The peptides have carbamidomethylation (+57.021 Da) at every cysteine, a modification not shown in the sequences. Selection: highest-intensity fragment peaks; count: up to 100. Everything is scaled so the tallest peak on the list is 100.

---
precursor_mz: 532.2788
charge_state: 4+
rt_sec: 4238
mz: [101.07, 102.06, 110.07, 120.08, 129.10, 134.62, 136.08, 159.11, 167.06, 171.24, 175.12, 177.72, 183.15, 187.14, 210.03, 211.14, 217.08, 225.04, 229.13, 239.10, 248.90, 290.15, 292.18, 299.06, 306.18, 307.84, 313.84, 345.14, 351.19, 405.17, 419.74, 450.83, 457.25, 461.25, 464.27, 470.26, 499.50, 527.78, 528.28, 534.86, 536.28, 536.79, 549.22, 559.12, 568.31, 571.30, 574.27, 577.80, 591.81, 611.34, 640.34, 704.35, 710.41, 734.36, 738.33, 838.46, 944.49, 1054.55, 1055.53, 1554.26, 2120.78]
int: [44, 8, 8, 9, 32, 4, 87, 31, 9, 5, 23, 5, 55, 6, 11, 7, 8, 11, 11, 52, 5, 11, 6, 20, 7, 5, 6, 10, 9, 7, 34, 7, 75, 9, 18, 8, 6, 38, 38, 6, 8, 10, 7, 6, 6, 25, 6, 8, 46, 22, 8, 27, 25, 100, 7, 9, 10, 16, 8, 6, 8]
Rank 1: RGHIFVQTDQPIYNPGQR
Confidence: 99%
Modified residues: none | Molecular formula: C94H144N30O27 | Backbone bonds with an ion: 13 of 17 | Observed mass: 2125.086 Da | Stretches of unproven order: R1-H3, P15-Q17
Identified fragments: 101.07 = Imm-Q; 110.07 = Imm-H; 120.08 = Imm-F; 136.08 = Imm-Y; 175.12 = y1; 183.15 = PI-CO internal; 211.14 = PI internal; 217.08 = TD internal; 229.13 = y4 2+; 306.18 = b5 2+; 313.84 = b8 3+; 345.14 = QTD internal; 351.19 = b3; 419.74 = b7 2+; 457.25 = y4; 461.25 = b8-H2O 2+; 464.27 = b4; 470.26 = b8 2+; 527.78 = b9 2+; 528.28 = b9 2+ iso1; 571.30 = y5; 591.81 = b10 2+; 611.34 = b5; 640.34 = b11 2+; 710.41 = b6; 734.36 = y6; 838.46 = b7; 944.49 = y8; 1054.55 = b9; 1055.53 = y9-NH3

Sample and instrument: Taxonomy: Mus musculus. Sample details: material: cerebrospinal fluid; time: adult. The enzyme used for digestion was trypsin. MS/MS on Q Exactive, fragmentation by HCD.